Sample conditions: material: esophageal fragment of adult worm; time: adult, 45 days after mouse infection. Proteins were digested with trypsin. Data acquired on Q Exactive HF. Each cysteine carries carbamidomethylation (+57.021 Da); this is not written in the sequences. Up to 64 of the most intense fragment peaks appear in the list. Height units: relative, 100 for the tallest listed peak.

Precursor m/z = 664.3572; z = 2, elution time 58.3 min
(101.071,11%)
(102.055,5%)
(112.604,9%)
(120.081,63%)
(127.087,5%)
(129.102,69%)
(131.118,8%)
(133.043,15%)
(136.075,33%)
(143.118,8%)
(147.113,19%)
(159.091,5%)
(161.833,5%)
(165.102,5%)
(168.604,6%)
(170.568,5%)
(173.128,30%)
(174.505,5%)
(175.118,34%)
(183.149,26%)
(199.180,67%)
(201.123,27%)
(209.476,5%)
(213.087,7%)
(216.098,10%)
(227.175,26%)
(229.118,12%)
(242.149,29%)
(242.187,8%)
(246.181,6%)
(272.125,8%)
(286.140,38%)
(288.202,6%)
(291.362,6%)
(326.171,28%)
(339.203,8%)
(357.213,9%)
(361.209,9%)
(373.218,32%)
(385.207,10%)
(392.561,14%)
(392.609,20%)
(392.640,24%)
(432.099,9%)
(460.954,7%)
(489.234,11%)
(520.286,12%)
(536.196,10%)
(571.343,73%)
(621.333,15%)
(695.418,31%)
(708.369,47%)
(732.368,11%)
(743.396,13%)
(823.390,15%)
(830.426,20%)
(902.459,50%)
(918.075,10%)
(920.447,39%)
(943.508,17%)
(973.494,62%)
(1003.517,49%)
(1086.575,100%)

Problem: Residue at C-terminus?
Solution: Residue: lysine (K).

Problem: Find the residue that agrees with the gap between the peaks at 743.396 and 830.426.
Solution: Here the gap is 87.030, a match for serine (S) with its residue mass of 87.032.

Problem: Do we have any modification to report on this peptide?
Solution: Modifications to report: none.

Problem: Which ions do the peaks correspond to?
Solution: 129.102 y_1-H2O; 147.113 y_1; 201.123 a_2; 229.118 b_2; 246.181 y_2; 286.140 b_3; 357.213 a_4; 361.209 y_3; 385.207 b_4; 571.343 y_5; 743.396 y_7; 830.426 y_8; 943.508 y_9

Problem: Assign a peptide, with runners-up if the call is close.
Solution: IDGVLSGDPLDVK - confident
Another precursor seems to contribute: IILKPIYDNPDSTFPTR (3+), giving 175.118 y_1; 227.175 b_2; 373.218 y_3; 520.286 y_4; 621.333 y_5; 708.369 y_6; 823.390 y_7; 920.447 y_8